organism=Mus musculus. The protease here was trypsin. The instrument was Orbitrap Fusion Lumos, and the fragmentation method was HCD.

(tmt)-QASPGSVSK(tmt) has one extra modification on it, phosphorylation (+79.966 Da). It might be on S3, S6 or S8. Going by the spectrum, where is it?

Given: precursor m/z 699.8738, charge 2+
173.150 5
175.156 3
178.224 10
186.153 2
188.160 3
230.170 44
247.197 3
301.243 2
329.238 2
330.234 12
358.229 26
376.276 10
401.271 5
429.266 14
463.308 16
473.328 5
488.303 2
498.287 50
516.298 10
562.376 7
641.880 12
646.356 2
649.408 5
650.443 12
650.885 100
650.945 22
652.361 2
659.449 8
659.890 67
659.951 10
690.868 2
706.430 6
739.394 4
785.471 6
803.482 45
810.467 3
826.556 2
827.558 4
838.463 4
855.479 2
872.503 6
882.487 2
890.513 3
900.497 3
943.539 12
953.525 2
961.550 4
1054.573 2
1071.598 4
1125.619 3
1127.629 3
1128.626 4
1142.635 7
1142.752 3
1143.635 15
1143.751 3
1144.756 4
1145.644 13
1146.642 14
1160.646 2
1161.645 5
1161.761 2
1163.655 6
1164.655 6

S3, not S6, is consistent with y4+ at 649.408, y5+ at 706.430 and y6+ at 803.482. On the basis of y2+ at 463.308, y3+ at 562.376 and y6+ at 803.482, the site that fits is S3, not S8. Site: S3. Peptide: (tmt)-QAS(ph)PGSVSK(tmt).

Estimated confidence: 0.99
Assignments: y1+ at 376.276, y2+ at 463.308, y3+ at 562.376, y4+ at 649.408, y5+ at 706.430, y6+ at 803.482, b1+ at 358.229, b2+ at 429.266, y6-H2O+ at 785.471, y7-H3PO4+ at 872.503, y8-H3PO4+ at 943.539, b3-H3PO4+ at 498.287, b5-H3PO4+ at 652.361, b6-H3PO4+ at 739.394, b7-H3PO4+ at 838.463, a1+ at 330.234, a2+ at 401.271, precursor-H3PO4++ at 650.885, precursor-H2O++ at 690.868, intact tag at 230.170